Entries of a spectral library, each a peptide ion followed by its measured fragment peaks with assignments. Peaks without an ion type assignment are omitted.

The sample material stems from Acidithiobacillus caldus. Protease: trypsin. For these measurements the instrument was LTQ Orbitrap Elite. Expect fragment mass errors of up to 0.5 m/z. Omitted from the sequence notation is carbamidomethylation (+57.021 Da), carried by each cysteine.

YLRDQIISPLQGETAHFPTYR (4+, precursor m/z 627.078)
[395.22]=68 [b6++]
[451.76]=146 [b7++]
[495.33]=99 [b8++]
[506.27]=319 [y13+++]
[535.60]=200 [y14+++]
[589.82]=79 [y10++]
[653.88]=69 [y11++]
[676.39]=61 [b5]
[710.37]=34 [y12++]
[758.93]=538 [y13++]
[789.44]=328 [b6]
[790.48]=118 [b6 M+1]
[802.43]=999 [y14++]
[858.94]=139 [y15++]
[902.56]=124 [b7]
[903.51]=55 [b7 M+1]
[989.56]=88 [b8]
[990.60]=42 [b8 M+1]
Probability: 99%

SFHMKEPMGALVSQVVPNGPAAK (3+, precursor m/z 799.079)
[372.15]=26 [b3]
[386.20]=28 [y4]
[557.29]=37 [y6]
[558.72]=24 [b10++]
[615.31]=168 [b11++]
[654.39]=861 [y7]
[655.38]=136 [y7 M+1]
[664.89]=385 [b12++]
[708.39]=131 [b13++]
[753.45]=636 [y8]
[754.44]=268 [y8 M+1]
[772.41]=272 [b14++]
[821.95]=751 [b15++]
[839.41]=170 [b7-H2O]
[852.55]=192 [y9]
[871.46]=999 [b16++]
[1067.62]=220 [y11]
[1125.53]=177 [b22++]
[1166.69]=53 [y12]
[1167.64]=29 [y12 M+1]
[1229.57]=41 [b11]
[1328.73]=45 [b12]
Probability: 99%